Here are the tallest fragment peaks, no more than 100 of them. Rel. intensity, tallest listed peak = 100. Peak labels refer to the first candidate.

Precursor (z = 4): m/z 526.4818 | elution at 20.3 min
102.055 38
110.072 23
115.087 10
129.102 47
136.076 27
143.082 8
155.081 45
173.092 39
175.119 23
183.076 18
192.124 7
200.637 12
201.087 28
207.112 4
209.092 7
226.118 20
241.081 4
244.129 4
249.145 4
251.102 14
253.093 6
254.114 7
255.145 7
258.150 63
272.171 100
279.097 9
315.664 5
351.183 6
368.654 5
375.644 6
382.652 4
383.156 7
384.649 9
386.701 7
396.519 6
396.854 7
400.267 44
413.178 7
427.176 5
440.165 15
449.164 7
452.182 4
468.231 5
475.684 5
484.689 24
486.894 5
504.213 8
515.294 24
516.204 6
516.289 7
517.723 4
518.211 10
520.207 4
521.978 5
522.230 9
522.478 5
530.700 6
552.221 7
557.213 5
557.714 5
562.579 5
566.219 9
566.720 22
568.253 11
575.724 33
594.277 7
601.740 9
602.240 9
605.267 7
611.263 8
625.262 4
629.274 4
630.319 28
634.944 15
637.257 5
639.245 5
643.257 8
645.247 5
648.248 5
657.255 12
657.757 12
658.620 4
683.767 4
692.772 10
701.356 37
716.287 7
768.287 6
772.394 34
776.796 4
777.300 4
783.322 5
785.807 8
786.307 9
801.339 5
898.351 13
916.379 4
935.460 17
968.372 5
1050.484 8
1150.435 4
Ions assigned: 175.119 [y1]; 272.171 [y2]; 400.267 [y3]; 200.637 [y3++]; 515.294 [y4]; 258.150 [y4++]; 630.319 [y5]; 315.664 [y5++]; 701.356 [y6]; 351.183 [y6++]; 772.394 [y7]; 386.701 [y7++]; 935.460 [y8]; 468.231 [y8++]; 1050.484 [y9]; 594.277 [y10++]; 396.519 [y10+++]; 486.894 [y12+++]; 568.253 [y14+++]; 611.263 [y15+++]; 634.944 [y16+++]; 658.620 [y17+++]; 201.087 [b2]; 801.339 [b7]; 255.145 [y2-NH3]; 192.124 [y3-NH3++]; 249.145 [y4-H2O++]; 183.076 [b2-H2O]; 254.114 [b3-H2O]; 383.156 [b4-H2O]; 783.322 [b7-H2O]; 898.351 [b8-H2O]; 518.211 [b9-H2O++]; 1150.435 [b10-H2O]; 575.724 [b10-H2O++]; 657.255 [b11-H2O++]; 692.772 [b12-H2O++]; 785.807 [b14-H2O++]; 102.055 [a1]; 173.092 [a2]; 244.129 [a3]; 521.978 [precursor-H2O++++]; 115.087 [internal AA-CO]; 143.082 [internal AA]; 251.102 [internal DY-CO]; 253.093 [internal N[Deamidated]H]; 279.097 [internal DY]; 516.204 [internal EDRN[Deamidated]]; 110.072 [H immonium]; 136.076 [Y immonium]; 396.854 [y10+++ iso1]; 522.230 [precursor-H2O++++ iso1]; 522.478 [precursor-H2O++++ iso2]; 657.757 [b11-H2O++ iso1]; 786.307 [b14-H2O++ iso1]
Peptide: EAAEEDRN[Deamidated]HDYAADDKPR
How sure: 70%
Could also be: EAAEEDR[Deamidated]NHDYAADDKPR (confidence 15%); EAAEEDRNHDYAADDKPR picked at isotope +1 (confidence 5%)
Protein's organism: Drosophila melanogaster

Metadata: In terms of species, the sample is from Drosophila melanogaster. Cleaved with trypsin. The instrument in this experiment was Q Exactive; ions were fragmented by HCD.